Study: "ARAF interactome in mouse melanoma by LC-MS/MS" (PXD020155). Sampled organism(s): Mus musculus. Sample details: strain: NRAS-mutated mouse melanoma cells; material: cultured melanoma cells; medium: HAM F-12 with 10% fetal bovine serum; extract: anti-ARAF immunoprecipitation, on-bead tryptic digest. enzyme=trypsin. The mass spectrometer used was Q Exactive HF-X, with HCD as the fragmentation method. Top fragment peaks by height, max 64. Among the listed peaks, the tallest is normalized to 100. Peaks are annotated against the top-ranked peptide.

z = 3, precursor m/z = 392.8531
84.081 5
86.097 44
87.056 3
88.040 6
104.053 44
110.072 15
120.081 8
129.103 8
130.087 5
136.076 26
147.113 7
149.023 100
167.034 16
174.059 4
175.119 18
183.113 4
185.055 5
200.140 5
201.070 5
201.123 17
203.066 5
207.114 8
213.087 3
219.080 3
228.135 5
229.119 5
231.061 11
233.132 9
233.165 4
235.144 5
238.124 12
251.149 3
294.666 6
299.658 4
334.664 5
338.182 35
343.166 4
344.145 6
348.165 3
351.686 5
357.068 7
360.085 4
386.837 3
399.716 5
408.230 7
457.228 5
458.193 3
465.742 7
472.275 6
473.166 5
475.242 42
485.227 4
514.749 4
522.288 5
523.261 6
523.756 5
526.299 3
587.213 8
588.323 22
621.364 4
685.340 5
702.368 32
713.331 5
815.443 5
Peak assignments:
imm(L/I) 86.097
imm(N) 87.056
imm(D) 88.040
imm(M) 104.053
imm(H) 110.072
imm(Y) 136.076
y(1) 175.119
int(LN-28) 200.140
int(DL-28) 201.123
int(DD-28) 203.066
a(2) 219.080
int(LN) 228.135
int(DL) 229.119
int(DD) 231.061
y(3)^2+ 238.124
int(LH) 251.149
y(4)^2+ 294.666
y(2) 338.182
int(DDL) 344.145
y(5)^2+ 351.686
y(6)-17^2+ 399.716
y(6)^2+ 408.230
y(7)-17^2+ 457.228
y(7)^2+ 465.742
y(3) 475.242
y(8)-17^2+ 514.749
y(8)^2+ 523.261
y(4) 588.323
y(5)-17 685.340
y(5) 702.368
y(6) 815.443
Candidate peptides:
1. MDDLNLHYR, probability 99%
Mods: none
Molecular formula: C50H77N15O16S
Calculated mass: 1175.5393 Da
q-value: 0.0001
Order not fixed by the main ion series: none